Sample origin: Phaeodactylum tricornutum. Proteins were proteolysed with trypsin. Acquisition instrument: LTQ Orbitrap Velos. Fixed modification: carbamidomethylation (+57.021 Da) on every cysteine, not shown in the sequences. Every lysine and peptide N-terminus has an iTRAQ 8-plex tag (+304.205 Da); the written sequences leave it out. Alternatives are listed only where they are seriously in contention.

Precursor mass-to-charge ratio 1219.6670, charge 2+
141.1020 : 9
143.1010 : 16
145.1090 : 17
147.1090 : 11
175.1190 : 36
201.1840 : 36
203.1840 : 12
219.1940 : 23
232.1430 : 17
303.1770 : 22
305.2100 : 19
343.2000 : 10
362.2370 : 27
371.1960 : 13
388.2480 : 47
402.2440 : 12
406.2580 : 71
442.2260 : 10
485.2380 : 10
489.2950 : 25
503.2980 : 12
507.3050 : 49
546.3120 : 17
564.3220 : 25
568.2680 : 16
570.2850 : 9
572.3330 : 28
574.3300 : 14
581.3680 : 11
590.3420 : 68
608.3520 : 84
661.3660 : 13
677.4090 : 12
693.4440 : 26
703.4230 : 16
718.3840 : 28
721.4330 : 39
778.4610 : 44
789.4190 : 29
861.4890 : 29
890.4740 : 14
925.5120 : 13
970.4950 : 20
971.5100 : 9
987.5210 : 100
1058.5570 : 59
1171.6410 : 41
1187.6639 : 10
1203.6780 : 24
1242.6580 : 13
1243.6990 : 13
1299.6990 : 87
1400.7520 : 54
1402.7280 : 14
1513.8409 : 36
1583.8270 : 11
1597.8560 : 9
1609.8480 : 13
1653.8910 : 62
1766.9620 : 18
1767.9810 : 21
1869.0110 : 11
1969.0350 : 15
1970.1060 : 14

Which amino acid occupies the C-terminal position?
It is arginine (R).

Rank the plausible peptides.
TTTIGM[+15.9949]LTGALAPTAGSATVAGR - 99%

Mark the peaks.
175.1190 y1; 232.1430 y2; 303.1770 y3; 305.2100 cleaved tag; 343.2000 internal LTGA; 402.2440 y4; 406.2580 b1; 485.2380 internal PTAGSA; 489.2950 b2-H2O; 503.2980 y5; 507.3050 b2; 574.3300 y6; 590.3420 b3-H2O; 608.3520 b3; 661.3660 y7; 693.4440 a4; 703.4230 b4-H2O; 718.3840 y8; 721.4330 b4; 778.4610 b5; 789.4190 y9; 890.4740 y10; 925.5120 b6; 970.4950 y11-NH3; 987.5210 y11; 1058.5570 y12; 1171.6410 y13; 1187.6639 precursor-CH4SO²⁺; 1242.6580 y14; 1299.6990 y15; 1400.7520 y16; 1513.8409 y17; 1653.8910 y19-CH4SO